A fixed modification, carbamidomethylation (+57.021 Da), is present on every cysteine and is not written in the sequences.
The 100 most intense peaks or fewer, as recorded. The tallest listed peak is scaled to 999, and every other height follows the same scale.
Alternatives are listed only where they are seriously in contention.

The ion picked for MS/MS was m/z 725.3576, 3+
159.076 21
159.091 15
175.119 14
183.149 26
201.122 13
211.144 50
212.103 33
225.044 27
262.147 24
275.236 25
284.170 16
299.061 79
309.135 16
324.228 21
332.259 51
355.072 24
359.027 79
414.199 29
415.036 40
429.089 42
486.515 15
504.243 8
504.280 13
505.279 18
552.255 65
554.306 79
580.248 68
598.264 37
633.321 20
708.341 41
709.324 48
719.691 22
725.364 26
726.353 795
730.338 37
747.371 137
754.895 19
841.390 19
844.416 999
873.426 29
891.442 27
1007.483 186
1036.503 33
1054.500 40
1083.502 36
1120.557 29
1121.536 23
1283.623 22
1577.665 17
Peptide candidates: {"ASGLQTWFYLYPNEEISR": "99%"}
Mods: none
Elemental formula: C101H144N24O30
Theoretical neutral mass: 2173.0480 Da
Species: Flavobacterium johnsoniae
Measured neutral mass: 2173.051 Da
Marked peaks: b(2) (159.076), imm(W) (159.091), y(1) (175.119), int(IS) (201.122), int(PN) (212.103), y(2) (262.147), y(7)-NH3²⁺ (414.199), y(8)²⁺ (504.243), y(4) (504.280), int(TWFY) (598.264), y(5) (633.321), precursor-NH3³⁺ (719.691), y(6)-NH3 (730.338), y(6) (747.371), y(7) (844.416), b(8)-H2O (873.426), b(8) (891.442), y(8) (1007.483), b(9)-H2O (1036.503), b(9) (1054.500), y(9) (1120.557), y(10) (1283.623)

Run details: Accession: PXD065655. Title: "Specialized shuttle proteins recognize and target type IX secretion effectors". The sample was obtained from Flavobacterium johnsoniae. The proteins were cleaved with trypsin. Spectrometer: Q Exactive Plus. Where isotope peaks gave a fragment's charge, it was converted to its singly charged m/z.